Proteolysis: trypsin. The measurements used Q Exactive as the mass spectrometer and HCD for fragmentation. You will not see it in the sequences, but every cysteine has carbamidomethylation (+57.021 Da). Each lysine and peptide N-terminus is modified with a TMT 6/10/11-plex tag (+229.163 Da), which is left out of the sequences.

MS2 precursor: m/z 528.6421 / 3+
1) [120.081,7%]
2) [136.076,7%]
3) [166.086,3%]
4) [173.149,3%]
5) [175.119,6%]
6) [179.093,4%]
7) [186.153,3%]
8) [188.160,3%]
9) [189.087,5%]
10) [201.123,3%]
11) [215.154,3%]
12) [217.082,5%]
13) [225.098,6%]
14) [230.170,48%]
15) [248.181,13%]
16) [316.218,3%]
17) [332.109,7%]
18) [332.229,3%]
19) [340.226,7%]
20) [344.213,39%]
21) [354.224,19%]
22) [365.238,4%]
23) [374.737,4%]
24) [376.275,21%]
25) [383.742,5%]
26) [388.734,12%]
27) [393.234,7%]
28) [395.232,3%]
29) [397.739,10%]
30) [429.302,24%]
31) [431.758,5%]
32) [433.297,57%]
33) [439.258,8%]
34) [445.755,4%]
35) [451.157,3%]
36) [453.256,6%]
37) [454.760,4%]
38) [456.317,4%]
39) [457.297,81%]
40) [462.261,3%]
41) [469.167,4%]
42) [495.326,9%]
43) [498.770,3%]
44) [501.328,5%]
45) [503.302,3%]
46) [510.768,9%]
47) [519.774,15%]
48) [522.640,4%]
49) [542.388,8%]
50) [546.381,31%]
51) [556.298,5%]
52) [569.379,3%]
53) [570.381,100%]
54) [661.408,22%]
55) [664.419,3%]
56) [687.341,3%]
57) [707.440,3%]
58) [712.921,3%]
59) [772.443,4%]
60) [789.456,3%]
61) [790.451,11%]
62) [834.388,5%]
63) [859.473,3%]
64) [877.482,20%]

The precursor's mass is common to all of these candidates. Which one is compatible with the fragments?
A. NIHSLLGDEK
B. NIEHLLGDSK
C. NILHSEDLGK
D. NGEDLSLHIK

C, which is NILHSEDLGK. b and y ions matched: 5 for A, 3 for B, 14 for C and 2 for D.

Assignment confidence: secure
Annotation: 376.275: y1, 433.297: y2, 546.381: y3, 661.408: y4, 790.451: y5, 877.482: y6, 344.213: b1, 457.297: b2, 570.381: b3, 707.440: b4, 354.224: b4²⁺, 397.739: b5²⁺, 462.261: b6²⁺, 519.774: b7²⁺, 772.443: y5-H2O, 859.473: y6-H2O, 498.770: y7-H2O²⁺, 388.734: b5-H2O²⁺, 453.256: b6-H2O²⁺, 510.768: b7-H2O²⁺, 316.218: a1, 429.302: a2, 542.388: a3, 522.640: parent-H2O³⁺, 189.087: SE-CO internal, 217.082: SE internal, 225.098: HS internal, 332.109: SED internal, 469.167: HSED internal, 230.170: intact tag